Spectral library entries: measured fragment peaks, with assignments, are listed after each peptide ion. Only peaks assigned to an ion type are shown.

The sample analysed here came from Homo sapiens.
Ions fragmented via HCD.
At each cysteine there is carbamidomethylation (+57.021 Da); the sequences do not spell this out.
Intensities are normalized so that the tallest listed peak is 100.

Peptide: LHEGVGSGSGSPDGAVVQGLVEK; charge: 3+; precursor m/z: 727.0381
> 101.071 4 "imm(Q)"
> 102.055 7 "imm(E)"
> 110.071 9 "imm(H)"
> 129.102 100 "y1-18"
> 130.086 8 "y1-17"
> 147.113 15 "y1"
> 228.134 15 "internal GAV"
> 251.150 10 "b2"
> 258.144 6 "y2-18"
> 270.108 9 "internal PDG"
> 276.154 8 "y2"
> 341.146 8 "internal PDGA"
> 375.224 6 "y3"
> 380.193 4 "b3"
> 508.286 4 "a5"
> 536.283 6 "b5"
> 545.331 12 "y5"
> 606.339 7 "y12^2"
> 656.358 9 "y6-17"
> 673.390 10 "y6"
> 772.458 20 "y7"
> 871.529 9 "y8"
> 881.403 5 "b10"
> 950.437 8 "b11-18"
> 968.445 10 "b11"
> 999.585 7 "y10"
> 1114.611 5 "y11"
> 1211.662 5 "y12"
Assignment confidence: very high, 99%